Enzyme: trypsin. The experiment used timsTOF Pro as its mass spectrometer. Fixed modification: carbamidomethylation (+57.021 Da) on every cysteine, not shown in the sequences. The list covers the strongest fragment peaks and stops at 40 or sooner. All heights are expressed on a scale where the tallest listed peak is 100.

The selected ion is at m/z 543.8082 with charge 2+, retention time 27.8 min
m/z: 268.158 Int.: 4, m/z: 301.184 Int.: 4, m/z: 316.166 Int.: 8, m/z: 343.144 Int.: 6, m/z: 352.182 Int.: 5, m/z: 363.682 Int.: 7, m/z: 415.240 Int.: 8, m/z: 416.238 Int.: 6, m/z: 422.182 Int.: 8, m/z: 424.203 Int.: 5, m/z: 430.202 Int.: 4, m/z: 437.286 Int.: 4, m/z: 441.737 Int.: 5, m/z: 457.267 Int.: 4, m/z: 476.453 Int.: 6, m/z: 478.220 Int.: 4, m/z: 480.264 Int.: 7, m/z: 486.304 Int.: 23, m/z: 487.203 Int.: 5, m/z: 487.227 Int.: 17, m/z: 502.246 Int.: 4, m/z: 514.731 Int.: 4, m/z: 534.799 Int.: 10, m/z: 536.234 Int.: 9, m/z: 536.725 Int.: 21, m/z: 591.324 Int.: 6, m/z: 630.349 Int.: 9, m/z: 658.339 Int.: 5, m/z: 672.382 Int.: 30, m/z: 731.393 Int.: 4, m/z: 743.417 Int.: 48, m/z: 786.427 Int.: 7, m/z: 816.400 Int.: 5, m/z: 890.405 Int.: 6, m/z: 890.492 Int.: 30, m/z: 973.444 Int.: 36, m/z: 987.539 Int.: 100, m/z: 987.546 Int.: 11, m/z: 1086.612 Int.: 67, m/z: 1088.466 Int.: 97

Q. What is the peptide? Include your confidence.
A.
1. VPFAWGKPGK, 99%

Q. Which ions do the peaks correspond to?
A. 301.184 [y3] | 486.304 [y5] | 672.382 [y6] | 743.417 [y7] | 890.492 [y8] | 987.539 [y9] | 415.240 [b4] | 658.339 [b6] | 786.427 [b7] | 534.799 [p-H2O²⁺] | 1086.612 [p] | 316.166 [int. PFA] | 502.246 [int. PFAW]

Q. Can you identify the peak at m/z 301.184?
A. m/z 301.184 represents y3, namely the last 3 residues (PGK), charge 1+.

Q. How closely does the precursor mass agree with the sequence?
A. Computed m/z 543.8084, giving -0.3 ppm error.

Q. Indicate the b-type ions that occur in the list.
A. b4, b6 and b7.